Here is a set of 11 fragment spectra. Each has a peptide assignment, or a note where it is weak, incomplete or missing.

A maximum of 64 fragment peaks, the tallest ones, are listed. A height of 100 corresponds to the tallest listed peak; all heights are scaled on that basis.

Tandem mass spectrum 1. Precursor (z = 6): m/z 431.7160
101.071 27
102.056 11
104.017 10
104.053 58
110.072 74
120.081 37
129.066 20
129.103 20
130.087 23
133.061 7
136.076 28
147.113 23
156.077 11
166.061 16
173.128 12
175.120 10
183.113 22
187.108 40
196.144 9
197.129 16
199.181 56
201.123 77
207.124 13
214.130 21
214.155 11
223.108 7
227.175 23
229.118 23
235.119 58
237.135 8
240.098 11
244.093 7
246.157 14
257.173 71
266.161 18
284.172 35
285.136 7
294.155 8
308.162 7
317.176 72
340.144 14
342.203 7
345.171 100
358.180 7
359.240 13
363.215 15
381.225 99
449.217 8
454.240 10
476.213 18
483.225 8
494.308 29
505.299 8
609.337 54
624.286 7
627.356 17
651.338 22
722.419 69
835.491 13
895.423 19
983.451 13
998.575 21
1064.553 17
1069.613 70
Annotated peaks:
101.071	immonium Q
104.053	immonium M
110.072	immonium H
129.103	y1-H2O
130.087	y1-NH3
136.076	immonium Y
147.113	y1
173.128	internal TV-CO
183.113	internal TV-H2O
199.181	internal IL-CO
201.123	internal TV
207.124	internal PH-CO
214.130	b2
227.175	internal IL
229.118	internal LD
235.119	internal PH
237.135	internal VH
244.093	internal DQ
266.161	y2-H2O
284.172	y2
317.176	a3
342.203	internal ILD
345.171	b3
363.215	y3-H2O
381.225	y3
476.213	b4
494.308	y4
609.337	y5
624.286	b11-H2O^2
722.419	y6
983.451	b9-H2O
Rank 1: RGMMTTVHSYTNDQQILDLPHK, high, 90%
Modified residues: none
Elemental formula: C110H177N33O35S2
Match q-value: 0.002

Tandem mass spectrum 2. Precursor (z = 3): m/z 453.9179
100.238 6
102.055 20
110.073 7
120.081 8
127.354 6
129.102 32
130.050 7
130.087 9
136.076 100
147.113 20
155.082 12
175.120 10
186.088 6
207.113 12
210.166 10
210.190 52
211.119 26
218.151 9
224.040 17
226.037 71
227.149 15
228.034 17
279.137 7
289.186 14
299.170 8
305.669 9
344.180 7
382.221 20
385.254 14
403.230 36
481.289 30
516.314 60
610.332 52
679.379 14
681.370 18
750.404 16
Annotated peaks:
102.055	immonium E
129.102	y1-H2O
130.087	y1-NH3
136.076	immonium Y
147.113	y1
155.082	internal PG
186.088	internal NA
211.119	b2-NH3
218.151	y2
289.186	y3
299.170	internal LNA
305.669	b6^2
382.221	b4
403.230	y4
481.289	b5
516.314	y5
610.332	b6
679.379	y6
681.370	b7
Rank 1: ARPGVEAYLNAAK, very high, 99%
Modified residues: none
Elemental formula: C60H98N18O18
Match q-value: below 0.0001

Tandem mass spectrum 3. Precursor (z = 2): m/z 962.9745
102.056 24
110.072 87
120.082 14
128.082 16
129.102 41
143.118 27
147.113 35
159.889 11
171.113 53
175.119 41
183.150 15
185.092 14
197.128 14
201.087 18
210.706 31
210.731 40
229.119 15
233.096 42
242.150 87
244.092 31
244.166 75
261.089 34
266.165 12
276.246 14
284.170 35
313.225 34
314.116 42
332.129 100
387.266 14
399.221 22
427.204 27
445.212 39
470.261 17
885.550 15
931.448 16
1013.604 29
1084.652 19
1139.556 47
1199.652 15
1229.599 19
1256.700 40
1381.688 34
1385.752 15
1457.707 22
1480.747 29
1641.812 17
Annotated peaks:
102.056	a1
110.072	immonium H
120.082	immonium F
129.102	y1-H2O
147.113	y1
229.119	internal VE
233.096	a2
261.089	b2
284.170	y2
314.116	b3-H2O
332.129	b3
427.204	b4-H2O
445.212	b4
931.448	y7
1139.556	y9
1381.688	y11
1480.747	y12
1641.812	b14
Rank 1: EMALVEIAHELFEEHK, very high, 99%
Modified residues: none
Elemental formula: C86H133N21O27S
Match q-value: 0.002

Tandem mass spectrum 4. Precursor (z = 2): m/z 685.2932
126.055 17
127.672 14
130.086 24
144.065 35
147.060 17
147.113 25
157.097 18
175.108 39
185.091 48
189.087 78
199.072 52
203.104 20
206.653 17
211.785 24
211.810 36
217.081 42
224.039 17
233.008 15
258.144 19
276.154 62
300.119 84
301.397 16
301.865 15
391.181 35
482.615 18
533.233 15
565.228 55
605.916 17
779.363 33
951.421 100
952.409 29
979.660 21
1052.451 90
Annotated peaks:
130.086	y1-NH3
147.113	y1
189.087	a2
199.072	b2-H2O
217.081	b2
258.144	y2-H2O
276.154	y2
300.119	b3-H2O
391.181	y3
565.228	y4
779.363	y6
1052.451	y9
Rank 1: DTTTGDTLC[+71.0371]DEK, high, 90%

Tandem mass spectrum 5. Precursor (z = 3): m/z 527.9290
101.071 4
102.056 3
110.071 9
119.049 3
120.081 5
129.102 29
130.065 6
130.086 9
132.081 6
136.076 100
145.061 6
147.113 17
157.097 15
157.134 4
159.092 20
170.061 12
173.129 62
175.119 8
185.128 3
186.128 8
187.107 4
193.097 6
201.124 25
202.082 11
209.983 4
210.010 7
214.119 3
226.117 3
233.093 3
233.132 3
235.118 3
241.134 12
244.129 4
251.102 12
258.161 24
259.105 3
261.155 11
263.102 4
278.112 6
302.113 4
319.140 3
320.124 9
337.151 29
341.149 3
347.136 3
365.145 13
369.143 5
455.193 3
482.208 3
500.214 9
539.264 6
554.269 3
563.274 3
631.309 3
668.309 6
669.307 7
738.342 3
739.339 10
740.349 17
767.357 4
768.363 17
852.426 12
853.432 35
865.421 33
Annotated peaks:
110.071	immonium H
129.102	a2
130.086	y1-NH3
136.076	immonium Y
147.113	y1
157.097	b2
202.082	internal GSG
214.119	internal GGV
226.117	b3-H2O
244.129	b3
259.105	internal GSGG
554.269	y9-H2O^2
563.274	y9^2
631.309	y5
768.363	y6
865.421	y7
Rank 1: VGSGGVM(ox)LPHYSAYK, very high, 99%
Modified residues: oxidation on M7
Elemental formula: C71H108N18O21S
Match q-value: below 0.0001

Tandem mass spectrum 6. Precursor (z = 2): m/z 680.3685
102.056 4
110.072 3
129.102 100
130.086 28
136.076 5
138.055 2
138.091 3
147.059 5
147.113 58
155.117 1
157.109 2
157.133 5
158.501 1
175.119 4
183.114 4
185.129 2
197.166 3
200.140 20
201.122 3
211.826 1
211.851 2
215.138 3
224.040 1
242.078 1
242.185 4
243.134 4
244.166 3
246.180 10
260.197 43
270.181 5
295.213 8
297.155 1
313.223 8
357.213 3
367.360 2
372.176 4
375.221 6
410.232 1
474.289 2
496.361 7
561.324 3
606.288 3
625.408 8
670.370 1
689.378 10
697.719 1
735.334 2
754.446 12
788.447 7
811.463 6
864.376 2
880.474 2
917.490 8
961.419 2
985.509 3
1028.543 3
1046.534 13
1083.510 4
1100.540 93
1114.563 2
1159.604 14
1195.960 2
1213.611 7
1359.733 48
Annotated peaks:
102.056	immonium E
129.102	y1-H2O
130.086	y1-NH3
147.113	y1
215.138	internal IE-CO
242.185	y2-H2O
243.134	internal IE
260.197	y2
357.213	y3-H2O
372.176	internal IEE
375.221	y3
496.361	b4
606.288	y5
625.408	b5
735.334	y6
754.446	b6
811.463	b7
864.376	y7
985.509	b8
1083.510	b9-NH3
1100.540	b9
1359.733	p
Rank 1: RLLIEEGC[+71.0371]DIK, high, 90%

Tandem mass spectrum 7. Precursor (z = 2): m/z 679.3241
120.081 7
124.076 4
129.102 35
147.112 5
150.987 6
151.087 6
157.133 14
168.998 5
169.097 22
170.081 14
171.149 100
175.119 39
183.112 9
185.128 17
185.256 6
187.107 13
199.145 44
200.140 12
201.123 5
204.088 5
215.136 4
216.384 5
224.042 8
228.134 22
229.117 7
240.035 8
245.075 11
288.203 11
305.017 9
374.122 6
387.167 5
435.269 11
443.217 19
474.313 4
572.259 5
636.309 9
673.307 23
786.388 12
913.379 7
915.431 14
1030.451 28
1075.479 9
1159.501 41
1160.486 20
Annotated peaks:
171.149	a2
175.119	y1
199.145	b2
201.123	internal VE-CO
229.117	internal VE
245.075	internal ED
374.122	internal EDE
443.217	b4
572.259	b5
673.307	y5
786.388	b7
915.431	b8
1030.451	y8
1159.501	y9
Rank 1: VVEDEITEHMR, very high, 99%
Modified residues: none
Elemental formula: C56H92N16O21S
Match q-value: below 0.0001

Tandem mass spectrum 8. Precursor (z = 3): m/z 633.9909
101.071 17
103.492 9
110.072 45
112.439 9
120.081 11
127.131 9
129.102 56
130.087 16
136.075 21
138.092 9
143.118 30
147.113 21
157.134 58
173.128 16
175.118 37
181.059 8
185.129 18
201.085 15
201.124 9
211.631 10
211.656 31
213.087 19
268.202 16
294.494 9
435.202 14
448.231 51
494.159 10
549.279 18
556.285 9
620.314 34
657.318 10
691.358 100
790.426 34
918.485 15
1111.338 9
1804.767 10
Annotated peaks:
101.071	immonium Q
110.072	immonium H
175.118	y1
213.087	internal PD
435.202	b7^2
448.231	y3
549.279	y4
620.314	y5
657.318	b5
691.358	y6
790.426	y7
918.485	y8
Rank 1: KIMHM[+15.9949]PDLQVAATC[+71.0371]VR, low, 45%; alternatively KIM[+15.9949]HMPDLQVAATC[+71.0371]VR, low, 45%
Same sequence; the site is what is uncertain.

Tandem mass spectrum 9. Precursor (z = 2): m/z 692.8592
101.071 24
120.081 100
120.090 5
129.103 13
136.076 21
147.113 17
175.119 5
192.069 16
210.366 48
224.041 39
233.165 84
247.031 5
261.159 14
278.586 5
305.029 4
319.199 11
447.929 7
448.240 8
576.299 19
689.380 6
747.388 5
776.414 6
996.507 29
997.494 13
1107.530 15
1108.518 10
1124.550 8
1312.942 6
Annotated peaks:
101.071	immonium Q
120.081	immonium F
129.103	y1-H2O
136.076	immonium Y
147.113	y1
233.165	a2
261.159	b2
319.199	y3
448.240	y4
576.299	y5
689.380	y6
776.414	y7
996.507	y9
1107.530	y10-NH3
1124.550	y10
Rank 1: FIQGYSIQETAK, very high, 99%
Modified residues: none
Elemental formula: C63H97N15O20
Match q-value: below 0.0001

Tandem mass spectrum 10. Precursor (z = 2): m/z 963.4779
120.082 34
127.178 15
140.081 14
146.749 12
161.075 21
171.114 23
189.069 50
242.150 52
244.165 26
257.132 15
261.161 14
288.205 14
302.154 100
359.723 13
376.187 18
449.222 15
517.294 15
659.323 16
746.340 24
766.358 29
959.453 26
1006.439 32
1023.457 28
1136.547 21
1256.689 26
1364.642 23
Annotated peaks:
120.082	immonium F
161.075	a2
171.114	internal GL
189.069	b2
242.150	internal IQ
261.161	internal LF
302.154	b3
376.187	internal FLD
449.222	b4
659.323	b6-H2O
766.358	y7
1006.439	y9-NH3
1023.457	y9
1136.547	y10
1364.642	y12
Rank 1: GMLFLDLIQEGNM(ox)GLMK, low, 45%; alternatively GMLFLDLIQEGNMGLM(ox)K, low, 45%
Same sequence; the site is what is uncertain.

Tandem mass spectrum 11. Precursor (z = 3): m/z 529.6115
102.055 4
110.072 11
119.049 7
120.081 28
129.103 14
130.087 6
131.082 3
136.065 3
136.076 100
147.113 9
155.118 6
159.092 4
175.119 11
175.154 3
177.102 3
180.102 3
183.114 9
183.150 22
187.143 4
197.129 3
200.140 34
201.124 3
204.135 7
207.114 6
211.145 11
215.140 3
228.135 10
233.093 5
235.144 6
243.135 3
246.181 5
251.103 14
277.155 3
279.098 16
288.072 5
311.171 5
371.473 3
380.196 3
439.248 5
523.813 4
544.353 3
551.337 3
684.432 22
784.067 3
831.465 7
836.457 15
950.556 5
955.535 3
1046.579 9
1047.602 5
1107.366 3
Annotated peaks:
102.055	immonium E
136.076	immonium Y
175.119	y1
251.103	a2
279.098	b2
523.813	y8^2
544.353	y4
836.457	y6
1046.579	y8
Rank 1: YDYVPLYEIQKR, high, 90%
Modified residues: none
Elemental formula: C75H111N17O21
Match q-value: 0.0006

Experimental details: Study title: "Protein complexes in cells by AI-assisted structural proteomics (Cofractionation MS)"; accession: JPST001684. This sample is of Bacillus subtilis subsp. subtilis str. 168 origin. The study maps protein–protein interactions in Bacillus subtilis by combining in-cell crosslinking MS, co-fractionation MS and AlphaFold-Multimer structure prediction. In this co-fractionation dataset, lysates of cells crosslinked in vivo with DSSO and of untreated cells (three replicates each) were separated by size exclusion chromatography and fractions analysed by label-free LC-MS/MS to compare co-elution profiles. B. subtilis 168 cells crosslinked in cell with DSSO or untreated, lysed, native size-exclusion co-fractionation, trypsin digestion, C18 cleanup; label-free LC-MS/MS on Q Exactive HF with Ultimate 3000, 90 min gradient; MaxQuant peak lists. Digest: trypsin.